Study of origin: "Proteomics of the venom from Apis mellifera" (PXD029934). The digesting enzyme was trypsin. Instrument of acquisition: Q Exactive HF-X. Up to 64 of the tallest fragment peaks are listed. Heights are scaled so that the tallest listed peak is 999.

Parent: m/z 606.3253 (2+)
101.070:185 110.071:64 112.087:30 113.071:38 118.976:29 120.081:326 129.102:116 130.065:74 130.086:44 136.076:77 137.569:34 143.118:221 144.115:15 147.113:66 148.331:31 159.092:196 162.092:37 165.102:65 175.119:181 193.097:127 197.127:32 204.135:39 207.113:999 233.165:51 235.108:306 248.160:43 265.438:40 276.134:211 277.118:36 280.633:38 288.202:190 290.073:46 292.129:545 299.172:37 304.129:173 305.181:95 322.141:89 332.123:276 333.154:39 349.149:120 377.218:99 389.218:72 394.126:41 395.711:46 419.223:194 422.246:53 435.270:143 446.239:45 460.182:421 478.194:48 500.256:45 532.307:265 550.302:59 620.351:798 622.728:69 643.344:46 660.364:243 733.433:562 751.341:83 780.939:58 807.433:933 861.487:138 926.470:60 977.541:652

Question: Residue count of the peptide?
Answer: Residues: 11.

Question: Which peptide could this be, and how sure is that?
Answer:
#1 SFGIFQINSAK (0.99)

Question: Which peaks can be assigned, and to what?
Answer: 147.113 y1 | 305.181 y3 | 419.223 y4 | 532.307 y5 | 660.364 y6 | 807.433 y7 | 977.541 y9 | 235.108 b2 | 292.129 b3 | 129.102 y1-H2O | 130.086 y1-NH3 | 643.344 y6-NH3 | 395.711 y7-NH3^2 | 207.113 a2 | 276.134 int. FQ | 389.218 int. IFQ | 446.239 int. GIFQ | 101.070 imm Q | 120.081 imm F

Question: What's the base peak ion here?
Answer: That peak, m/z 207.113, is a2: the first 2 residues (SF), charge 1+, minus CO.

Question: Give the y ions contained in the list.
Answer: y1, y3, y4, y5, y6, y7 and y9.

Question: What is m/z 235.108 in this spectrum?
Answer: The peak at m/z 235.108 is the ion b2, which here means the first 2 residues (SF), charge 1+.